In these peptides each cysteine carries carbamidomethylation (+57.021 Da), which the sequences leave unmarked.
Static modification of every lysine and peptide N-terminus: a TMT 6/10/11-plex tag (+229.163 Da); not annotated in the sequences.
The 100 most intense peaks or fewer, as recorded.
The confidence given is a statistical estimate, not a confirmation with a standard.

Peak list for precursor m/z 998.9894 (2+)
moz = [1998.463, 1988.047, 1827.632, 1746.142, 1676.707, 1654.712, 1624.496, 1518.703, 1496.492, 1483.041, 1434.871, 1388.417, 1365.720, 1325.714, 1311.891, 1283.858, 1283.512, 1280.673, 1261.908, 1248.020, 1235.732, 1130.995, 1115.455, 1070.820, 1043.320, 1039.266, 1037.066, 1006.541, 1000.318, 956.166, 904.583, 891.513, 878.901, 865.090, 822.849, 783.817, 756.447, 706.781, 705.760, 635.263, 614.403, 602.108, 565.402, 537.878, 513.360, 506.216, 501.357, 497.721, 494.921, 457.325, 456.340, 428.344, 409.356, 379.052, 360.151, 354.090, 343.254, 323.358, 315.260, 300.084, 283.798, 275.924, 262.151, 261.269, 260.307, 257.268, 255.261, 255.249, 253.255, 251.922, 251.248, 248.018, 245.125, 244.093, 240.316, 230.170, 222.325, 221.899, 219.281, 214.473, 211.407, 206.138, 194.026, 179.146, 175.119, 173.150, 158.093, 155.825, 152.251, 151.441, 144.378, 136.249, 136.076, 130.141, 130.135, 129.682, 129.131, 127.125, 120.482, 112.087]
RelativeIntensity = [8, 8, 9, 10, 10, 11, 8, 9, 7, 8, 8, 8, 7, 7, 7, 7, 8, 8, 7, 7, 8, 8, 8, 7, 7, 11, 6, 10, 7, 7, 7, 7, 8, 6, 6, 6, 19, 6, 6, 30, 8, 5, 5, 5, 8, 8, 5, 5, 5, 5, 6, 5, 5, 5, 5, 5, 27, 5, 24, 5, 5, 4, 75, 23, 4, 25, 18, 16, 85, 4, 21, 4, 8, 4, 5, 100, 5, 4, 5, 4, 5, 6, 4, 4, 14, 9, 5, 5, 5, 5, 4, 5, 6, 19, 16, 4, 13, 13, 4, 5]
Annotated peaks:
ion	m/z
whole tag	230.17
y2	262.15
y5	635.26
b1	343.25
a1	315.26
b5	756.45
reporter	130.14
reporter	130.14
y1	175.12
reporter	127.13
reporter	129.13
y14	1654.71
b7	1006.54
b3	513.36
y4	506.22
y2-17	245.13
b2	456.34
immonium Y	136.08
immonium R-17	112.09
a2	428.34
y3-17	360.15
y1-17	158.09
First choice: ILGENYSLQDEEDSR
Chance of being right: 99%
Modifications: only the fixed ones; Theoretical neutral mass: 1995.9588 Da; Matched intensity: 40%; Backbone bonds with an ion: 9 of 14; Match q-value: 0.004; From protein: 116 kDa U5 small nuclear ribonucleoprotein component (MGAL_10B004297, A0A8B6CI49)

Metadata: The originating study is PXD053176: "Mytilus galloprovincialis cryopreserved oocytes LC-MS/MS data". Taxonomy: Mytilus galloprovincialis. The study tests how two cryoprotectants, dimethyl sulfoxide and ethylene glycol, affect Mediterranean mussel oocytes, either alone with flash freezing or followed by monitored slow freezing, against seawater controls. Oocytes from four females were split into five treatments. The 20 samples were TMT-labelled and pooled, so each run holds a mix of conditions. Proteins were subjected to digestion with trypsin. Mass spectrometer used: LTQ Orbitrap Elite.